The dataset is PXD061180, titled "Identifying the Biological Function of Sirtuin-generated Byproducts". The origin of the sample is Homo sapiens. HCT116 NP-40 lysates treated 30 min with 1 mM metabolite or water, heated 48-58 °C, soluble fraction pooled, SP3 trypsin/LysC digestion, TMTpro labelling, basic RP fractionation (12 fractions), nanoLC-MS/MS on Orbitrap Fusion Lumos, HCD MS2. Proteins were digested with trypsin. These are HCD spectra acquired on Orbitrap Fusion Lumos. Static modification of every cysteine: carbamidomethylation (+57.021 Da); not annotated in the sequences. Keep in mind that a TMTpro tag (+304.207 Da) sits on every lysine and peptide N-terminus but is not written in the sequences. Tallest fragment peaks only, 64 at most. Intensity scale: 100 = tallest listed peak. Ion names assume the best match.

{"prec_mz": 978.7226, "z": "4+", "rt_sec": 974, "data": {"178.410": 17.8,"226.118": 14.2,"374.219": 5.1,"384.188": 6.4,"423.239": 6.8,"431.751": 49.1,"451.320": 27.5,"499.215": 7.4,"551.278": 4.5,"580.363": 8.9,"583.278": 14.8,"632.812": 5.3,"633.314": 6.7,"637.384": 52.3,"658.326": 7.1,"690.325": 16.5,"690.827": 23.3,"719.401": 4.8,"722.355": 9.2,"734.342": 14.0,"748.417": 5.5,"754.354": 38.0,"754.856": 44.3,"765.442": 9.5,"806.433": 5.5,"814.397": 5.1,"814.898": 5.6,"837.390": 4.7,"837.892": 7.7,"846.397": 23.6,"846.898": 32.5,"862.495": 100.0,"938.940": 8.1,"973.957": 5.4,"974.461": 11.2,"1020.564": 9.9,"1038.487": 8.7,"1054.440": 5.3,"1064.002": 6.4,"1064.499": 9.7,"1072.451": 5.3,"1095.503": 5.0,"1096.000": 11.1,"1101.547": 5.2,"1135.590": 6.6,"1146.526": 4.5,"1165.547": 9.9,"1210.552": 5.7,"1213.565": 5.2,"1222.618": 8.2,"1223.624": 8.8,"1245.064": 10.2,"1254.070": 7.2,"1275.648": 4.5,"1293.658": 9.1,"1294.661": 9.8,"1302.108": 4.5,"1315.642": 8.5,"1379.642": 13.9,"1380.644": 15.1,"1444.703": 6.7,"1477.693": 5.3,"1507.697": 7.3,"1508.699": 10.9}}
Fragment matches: y1 +K at 451.320; y2 +E at 580.363; y3 +G at 637.384; y4 +Q at 765.442; y5 +P at 862.495; y5^2 at 431.751; y7 +GT at 1020.564; y8 +D at 1135.590; y9 +S at 1222.618; y10 +A at 1293.658; b3 +REE at 719.401; b4 +S at 806.433; b7 +PM[Oxidation]D at 1165.547; b7^2 at 583.278; b8^2 +V at 632.812; b9 +D at 1379.642; b9^2 at 690.325; b10 +Q at 1507.697; b10^2 at 754.354; b12^2 +PS at 846.397; b15^2 +PSA at 973.957; b17^2 +QD at 1095.503; y4-NH3 at 748.417; y4-H2O^2 at 374.219; y5-NH3^2 at 423.239; y10-H2O at 1275.648; b7-CH4SO at 1101.547; b9-CH4SO at 1315.642; b12-H2O^2 at 837.390; b12-NH3^2 at 837.892; b20-NH3^2 at 1245.064; b23-NH3^2 at 1380.644; prec-NH3^4 at 974.461; int(QP) at 226.118; int(PSAQ) at 384.188; int(PSAQD) at 499.215; b8^2 iso1 at 633.314; b9^2 iso1 at 690.827; b10^2 iso1 at 754.856; b12^2 iso1 at 846.898; b17^2 iso1 at 1096.000; y9 iso1 at 1223.624; y10 iso1 at 1294.661; b10 iso1 at 1508.699
Proposed peptides:
1. REESPM[Oxidation]DVDQPSPSAQDTQSIASDGTPQGEK (99%)
Precursor error: -0.3 ppm
Neutral mass: 3910.861 Da
Order not shown by the fragments: R1-E3, P5-D7, P11-S12, P13-A15, Q16-D17, T18-I21, G25-T26